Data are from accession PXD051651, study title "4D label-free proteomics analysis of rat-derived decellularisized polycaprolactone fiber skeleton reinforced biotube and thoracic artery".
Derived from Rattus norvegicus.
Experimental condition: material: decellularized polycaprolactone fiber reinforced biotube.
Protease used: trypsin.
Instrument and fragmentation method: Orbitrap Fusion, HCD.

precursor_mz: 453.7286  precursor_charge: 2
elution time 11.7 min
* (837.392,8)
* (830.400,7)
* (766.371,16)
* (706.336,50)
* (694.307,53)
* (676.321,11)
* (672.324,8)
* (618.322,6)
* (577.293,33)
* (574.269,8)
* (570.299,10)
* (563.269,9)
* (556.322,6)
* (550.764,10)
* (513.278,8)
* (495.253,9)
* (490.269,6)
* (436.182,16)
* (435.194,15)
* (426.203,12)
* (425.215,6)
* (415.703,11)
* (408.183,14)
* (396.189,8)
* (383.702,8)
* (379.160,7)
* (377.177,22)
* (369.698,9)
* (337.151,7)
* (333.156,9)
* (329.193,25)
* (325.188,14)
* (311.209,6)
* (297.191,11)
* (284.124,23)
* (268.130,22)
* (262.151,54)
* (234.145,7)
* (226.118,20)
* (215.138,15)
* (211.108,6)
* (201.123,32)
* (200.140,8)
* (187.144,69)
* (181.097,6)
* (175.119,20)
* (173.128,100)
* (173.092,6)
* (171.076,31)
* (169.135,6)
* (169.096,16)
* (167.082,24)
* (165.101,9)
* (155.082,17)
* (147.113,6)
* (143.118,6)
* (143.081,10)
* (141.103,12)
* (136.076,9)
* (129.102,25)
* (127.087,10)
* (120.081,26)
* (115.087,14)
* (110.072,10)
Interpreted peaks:
173.128: a2
175.119: y1
201.123: b2
262.151: y2
377.177: y3
577.293: y5
706.336: y6
Assignment: SLESIDSR (99%)
Modifications: none; Chemical formula: C36H63N11O16; Bond coverage: 5 of 7; Measured neutral mass: 905.443 Da; Stretches of unproven order: S1-L2, S4-I5